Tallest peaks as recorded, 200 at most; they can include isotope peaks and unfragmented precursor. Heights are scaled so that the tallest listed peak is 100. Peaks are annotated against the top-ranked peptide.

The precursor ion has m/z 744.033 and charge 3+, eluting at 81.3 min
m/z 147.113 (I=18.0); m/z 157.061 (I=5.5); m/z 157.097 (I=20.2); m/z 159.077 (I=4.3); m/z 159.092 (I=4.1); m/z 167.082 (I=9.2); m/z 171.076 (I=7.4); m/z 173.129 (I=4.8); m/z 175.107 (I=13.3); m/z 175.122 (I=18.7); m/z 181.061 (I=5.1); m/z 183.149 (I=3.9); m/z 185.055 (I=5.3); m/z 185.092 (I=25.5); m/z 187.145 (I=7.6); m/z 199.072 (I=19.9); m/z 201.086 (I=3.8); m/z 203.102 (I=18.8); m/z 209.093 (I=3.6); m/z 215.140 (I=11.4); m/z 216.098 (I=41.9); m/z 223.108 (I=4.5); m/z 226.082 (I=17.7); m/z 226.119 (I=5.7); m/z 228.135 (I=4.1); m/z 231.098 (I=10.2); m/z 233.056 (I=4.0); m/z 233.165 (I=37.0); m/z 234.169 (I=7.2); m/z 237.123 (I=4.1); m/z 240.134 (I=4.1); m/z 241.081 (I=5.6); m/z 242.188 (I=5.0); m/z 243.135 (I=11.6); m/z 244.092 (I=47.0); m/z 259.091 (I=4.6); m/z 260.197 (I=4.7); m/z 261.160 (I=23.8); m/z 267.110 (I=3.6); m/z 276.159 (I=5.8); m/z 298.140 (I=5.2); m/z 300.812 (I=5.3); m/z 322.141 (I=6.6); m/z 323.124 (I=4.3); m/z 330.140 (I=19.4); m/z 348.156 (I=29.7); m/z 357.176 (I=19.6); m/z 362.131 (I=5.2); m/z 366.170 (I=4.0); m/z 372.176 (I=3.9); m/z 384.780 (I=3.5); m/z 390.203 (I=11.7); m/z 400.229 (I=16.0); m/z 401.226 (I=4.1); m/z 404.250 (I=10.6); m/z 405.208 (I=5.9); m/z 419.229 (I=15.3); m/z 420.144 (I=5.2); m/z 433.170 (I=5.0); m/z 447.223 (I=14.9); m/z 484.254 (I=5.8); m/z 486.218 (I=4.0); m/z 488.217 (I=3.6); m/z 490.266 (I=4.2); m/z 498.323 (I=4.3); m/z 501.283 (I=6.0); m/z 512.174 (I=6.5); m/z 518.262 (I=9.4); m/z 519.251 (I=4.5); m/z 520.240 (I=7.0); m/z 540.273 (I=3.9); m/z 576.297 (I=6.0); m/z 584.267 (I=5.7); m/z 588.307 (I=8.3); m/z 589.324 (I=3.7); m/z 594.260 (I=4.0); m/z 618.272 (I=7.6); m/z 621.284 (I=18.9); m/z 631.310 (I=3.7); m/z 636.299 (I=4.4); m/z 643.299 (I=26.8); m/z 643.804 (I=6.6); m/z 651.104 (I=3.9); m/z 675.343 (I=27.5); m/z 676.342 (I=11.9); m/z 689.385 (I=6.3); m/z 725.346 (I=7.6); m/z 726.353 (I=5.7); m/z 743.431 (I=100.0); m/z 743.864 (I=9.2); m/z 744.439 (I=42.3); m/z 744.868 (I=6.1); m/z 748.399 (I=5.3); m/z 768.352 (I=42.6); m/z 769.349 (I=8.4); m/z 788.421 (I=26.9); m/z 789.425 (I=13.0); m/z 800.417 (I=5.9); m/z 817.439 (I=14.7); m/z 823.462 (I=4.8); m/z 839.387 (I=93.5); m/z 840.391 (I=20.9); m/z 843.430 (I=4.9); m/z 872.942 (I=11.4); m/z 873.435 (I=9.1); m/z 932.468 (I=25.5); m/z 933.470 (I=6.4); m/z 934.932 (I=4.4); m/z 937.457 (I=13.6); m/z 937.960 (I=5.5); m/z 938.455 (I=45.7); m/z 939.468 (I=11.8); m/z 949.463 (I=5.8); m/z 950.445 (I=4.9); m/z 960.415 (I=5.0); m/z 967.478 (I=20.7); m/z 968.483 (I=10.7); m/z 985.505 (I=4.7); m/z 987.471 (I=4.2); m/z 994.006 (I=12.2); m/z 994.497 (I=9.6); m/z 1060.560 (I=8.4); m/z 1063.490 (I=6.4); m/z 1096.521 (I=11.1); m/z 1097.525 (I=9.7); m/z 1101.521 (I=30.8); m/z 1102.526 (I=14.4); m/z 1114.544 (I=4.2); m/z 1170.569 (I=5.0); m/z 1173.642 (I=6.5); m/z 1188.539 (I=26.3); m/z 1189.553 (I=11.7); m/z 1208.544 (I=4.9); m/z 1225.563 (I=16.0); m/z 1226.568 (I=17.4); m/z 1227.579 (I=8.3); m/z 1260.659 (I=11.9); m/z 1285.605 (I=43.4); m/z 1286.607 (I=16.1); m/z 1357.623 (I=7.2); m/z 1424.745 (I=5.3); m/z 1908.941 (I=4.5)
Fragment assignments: 147.113: y1; 216.098: a2; 226.082: b2-H2O; 244.092: b2; 276.159: y2; 322.141: int(SYA); 357.176: b3; 372.176: int(ELE); 404.250: y3; 486.218: b4; 576.297: y5; 689.385: y6; 800.417: y7-NH3; 817.439: y7; 872.942: y15++; 932.468: y8; 933.470: y8 iso1; 937.457: y16++; 937.960: y16++ iso1; 994.006: y17++; 1060.560: y9; 1173.642: y10
Possible peptides:
1) NELESYAYSLKN[Deamidated]QIGDKEK (almost certain)
PTMs: deamidation on N12 | Chemical formula: C97H152N24O36 | Calculated mass: 2229.0801 Da | Intensity explained: 17% | Bonds covered: 12 of 18 | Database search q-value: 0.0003 | Protein: Endoplasmic reticulum chaperone BiP (Hspa5, P06761) | Location: 563-581 | Order not shown by the fragments: N1-E2, S5-S9, G15-D16

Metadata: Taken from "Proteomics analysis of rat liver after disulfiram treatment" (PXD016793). Sample source (organism): Rattus norvegicus. The proteins underwent trypsin digestion. Setup: Q Exactive, HCD.